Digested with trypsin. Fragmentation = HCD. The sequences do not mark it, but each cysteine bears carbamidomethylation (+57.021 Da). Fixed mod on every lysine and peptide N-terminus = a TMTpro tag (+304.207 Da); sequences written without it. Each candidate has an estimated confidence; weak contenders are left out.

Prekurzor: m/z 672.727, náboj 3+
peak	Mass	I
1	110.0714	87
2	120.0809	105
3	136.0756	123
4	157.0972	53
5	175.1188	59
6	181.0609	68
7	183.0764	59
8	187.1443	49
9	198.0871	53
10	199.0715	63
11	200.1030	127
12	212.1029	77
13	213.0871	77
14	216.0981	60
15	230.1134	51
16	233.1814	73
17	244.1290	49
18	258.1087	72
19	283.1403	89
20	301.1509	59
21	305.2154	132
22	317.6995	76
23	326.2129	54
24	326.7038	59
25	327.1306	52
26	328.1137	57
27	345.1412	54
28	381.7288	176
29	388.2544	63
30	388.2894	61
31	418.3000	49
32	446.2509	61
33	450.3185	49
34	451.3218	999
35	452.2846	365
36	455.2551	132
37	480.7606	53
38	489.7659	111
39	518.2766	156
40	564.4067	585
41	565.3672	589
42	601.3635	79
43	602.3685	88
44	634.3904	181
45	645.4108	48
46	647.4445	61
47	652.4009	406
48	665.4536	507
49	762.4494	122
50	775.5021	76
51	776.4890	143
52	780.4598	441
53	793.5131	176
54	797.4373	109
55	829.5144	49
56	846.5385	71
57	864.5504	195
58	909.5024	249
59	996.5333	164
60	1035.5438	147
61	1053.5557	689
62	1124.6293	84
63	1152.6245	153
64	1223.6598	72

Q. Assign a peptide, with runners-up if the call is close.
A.
* FLSQESGVAQTLK (confidence 99%)

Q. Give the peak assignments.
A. y1 at 451.3218 | b7 at 1053.5557 | b2 at 565.3672 | y2 at 564.4067 | y3 at 665.4536 | b4 at 780.4598 | b3 at 652.4009 | b1 at 452.2846 | b5 at 909.5024 | y5 at 864.5504 | b3-H2O at 634.3904 | y4 at 793.5131 | b6 at 996.5333 | b8 at 1152.6245 | b7-H2O at 1035.5438 | y4-NH3 at 776.4890 | cleaved tag at 305.2154 | internal-AQ at 200.1030 | b4-H2O at 762.4494 | immonium F at 120.0809 | internal-AQT-H2O at 283.1403 | a8 at 1124.6293 | internal-QT-H2O at 212.1029 | y4-H2O at 775.5021 | b9 at 1223.6598 | internal-QE at 258.1087 | y5-H2O at 846.5385 | y4-H2O++ at 388.2544 | y3-H2O at 647.4445 | internal-SQ at 216.0981 | internal-AQT at 301.1509 | internal-SQE at 345.1412 | internal-SQ-H2O at 198.0871 | internal-GV at 157.0972 | internal-SQE-H2O at 327.1306 | internal-QT at 230.1134 | internal-SGV at 244.1290

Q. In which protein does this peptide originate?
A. Rho GTPase-activating protein 18 (ARHGAP18, Q8N392), residues 608 to 620.